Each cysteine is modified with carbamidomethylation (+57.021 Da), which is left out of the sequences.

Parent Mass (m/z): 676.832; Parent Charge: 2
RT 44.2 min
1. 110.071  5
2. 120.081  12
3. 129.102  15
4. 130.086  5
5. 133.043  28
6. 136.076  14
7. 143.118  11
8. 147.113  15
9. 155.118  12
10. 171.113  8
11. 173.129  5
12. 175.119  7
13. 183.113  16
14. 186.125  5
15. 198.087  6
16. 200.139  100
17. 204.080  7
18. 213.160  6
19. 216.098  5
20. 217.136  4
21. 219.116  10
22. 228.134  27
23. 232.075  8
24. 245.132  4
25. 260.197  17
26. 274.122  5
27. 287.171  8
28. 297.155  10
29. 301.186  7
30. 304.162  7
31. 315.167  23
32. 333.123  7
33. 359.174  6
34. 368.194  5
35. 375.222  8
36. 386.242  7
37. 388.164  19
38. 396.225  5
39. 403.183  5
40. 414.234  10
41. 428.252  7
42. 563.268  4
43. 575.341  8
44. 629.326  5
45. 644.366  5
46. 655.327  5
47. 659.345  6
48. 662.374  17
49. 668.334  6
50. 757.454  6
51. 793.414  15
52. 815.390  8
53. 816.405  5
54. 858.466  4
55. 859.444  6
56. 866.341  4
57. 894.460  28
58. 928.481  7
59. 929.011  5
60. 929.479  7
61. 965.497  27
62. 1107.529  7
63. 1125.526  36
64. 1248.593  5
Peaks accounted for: [(129.102, "y1-18"), (130.086, "y1-17"), (133.043, "imm(C(cam))"), (147.113, "y1"), (200.139, "a2"), (204.080, "int CA-28"), (228.134, "b2"), (232.075, "int CA"), (260.197, "y2"), (274.122, "int LC"), (333.123, "int CAT"), (375.222, "y3"), (388.164, "b3"), (403.183, "int SSLD"), (563.268, "y10^2"), (575.341, "y5"), (644.366, "y6-18"), (662.374, "y6"), (793.414, "y7"), (894.460, "y8"), (965.497, "y9"), (1125.526, "y10")]
Best hit: NLCATMSSLDIK (very strong)
Mods: only the fixed ones
Calculated monoisotopic mass: 1351.6476 Da
Bond coverage: 9 of 11
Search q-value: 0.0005
Order not fixed by the main ion series: N1-L2, S8-L9

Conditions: The sample derives from Psylliodes chrysocephalus. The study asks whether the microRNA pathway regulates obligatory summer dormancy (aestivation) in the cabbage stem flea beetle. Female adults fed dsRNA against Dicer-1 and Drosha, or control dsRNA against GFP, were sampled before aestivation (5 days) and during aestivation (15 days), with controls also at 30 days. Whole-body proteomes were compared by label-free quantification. Experimental condition: material: whole body, adult females (pool of 4). The digest was prepared with trypsin. How were the spectra acquired? On Q Exactive, using HCD.